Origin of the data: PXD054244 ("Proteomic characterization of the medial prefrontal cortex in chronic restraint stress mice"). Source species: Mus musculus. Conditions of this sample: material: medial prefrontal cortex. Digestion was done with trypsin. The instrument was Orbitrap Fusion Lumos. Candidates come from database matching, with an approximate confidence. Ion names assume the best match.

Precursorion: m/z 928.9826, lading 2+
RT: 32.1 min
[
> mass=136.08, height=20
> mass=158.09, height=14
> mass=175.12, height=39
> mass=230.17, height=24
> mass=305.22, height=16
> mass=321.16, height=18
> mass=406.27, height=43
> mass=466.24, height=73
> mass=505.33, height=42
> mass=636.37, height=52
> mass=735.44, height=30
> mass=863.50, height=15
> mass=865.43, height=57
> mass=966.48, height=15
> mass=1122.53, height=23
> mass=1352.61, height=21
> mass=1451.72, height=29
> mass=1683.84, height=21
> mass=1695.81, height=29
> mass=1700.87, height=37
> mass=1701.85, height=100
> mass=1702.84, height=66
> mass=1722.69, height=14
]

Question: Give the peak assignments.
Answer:
  175.12 y1
  466.24 y4
  865.43 y8
  1122.53 y10
  1352.61 y12
  1451.72 y13
  406.27 b1
  505.33 b2
  636.37 b3
  735.44 b4
  863.50 b5
  158.09 y1-NH3
  321.16 y2-NH3
  136.08 imm(Y)
  305.22 intact tag

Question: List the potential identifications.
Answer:
#1 [TMTpro]-TVMVQEGNVEGAYR, probability 0.99

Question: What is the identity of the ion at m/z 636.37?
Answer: At m/z 636.37 the ion is b3, which denotes the first 3 residues (TVM), charge 1+.

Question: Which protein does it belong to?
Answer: Small ribosomal subunit protein bS21m (Mrps21, P58059), residues 11 to 24.

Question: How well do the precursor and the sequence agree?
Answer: Calculated m/z 928.9784 implies an error of +4.5 ppm.